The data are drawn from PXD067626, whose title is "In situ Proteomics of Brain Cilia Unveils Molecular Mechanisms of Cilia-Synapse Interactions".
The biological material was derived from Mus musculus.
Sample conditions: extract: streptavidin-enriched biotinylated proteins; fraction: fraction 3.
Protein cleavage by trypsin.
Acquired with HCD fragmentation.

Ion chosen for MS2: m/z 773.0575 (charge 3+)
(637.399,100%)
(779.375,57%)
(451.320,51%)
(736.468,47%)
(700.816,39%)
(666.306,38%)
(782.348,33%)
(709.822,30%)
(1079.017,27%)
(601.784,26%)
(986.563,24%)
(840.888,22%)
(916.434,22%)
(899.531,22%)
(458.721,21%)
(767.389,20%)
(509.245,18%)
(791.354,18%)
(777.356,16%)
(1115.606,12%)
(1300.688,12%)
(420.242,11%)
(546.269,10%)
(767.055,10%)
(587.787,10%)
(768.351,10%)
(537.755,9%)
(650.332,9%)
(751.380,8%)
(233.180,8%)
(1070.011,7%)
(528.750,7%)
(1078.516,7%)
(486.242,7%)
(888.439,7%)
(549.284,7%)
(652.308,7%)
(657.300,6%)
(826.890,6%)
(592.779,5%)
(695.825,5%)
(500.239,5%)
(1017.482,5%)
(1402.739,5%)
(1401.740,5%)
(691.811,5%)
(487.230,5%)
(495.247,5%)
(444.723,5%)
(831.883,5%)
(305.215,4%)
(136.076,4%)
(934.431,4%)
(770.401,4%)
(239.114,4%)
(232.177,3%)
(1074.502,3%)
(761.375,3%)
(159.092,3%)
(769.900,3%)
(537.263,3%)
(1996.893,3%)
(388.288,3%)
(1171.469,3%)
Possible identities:
#1 [TMTpro]-DETEHTGQESYVWK[TMTpro] - 0.99
Molecular formula: C90[13C]14H155N21[15N]4O34
Error: -0.5 ppm
Matched intensity: 82%
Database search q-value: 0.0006
Peak annotations: immonium Y = 136.076, immonium W = 159.092, internal-HT = 239.114, intact tag = 305.215, b1 = 420.242, y1 = 451.320, b5++ = 458.721, b6-H2O++ = 500.239, b6++ = 509.245, b7-H2O++ = 528.750, b7++ = 537.755, b2 = 549.284, b8-H2O++ = 592.779, b8++ = 601.784, y2 = 637.399, b3 = 650.332, b9-H2O++ = 657.300, b9++ = 666.306, b10-H2O++ = 700.816, b10++ = 709.822, y3 = 736.468, a4 = 751.380, parent-H2O+++ = 767.055, parent-NH3+++ = 767.389, y10++ = 769.900, y10++ iso1 = 770.401, b4 = 779.375, b11-H2O++ = 782.348, b11++ = 791.354, b12-H2O++ = 831.883, b12++ = 840.888, a5 = 888.439, y4 = 899.531, b5 = 916.434, y5 = 986.563, b6 = 1017.482, b7 = 1074.502, y6 = 1115.606, y8 = 1300.688, y9 = 1401.740, y9 iso1 = 1402.739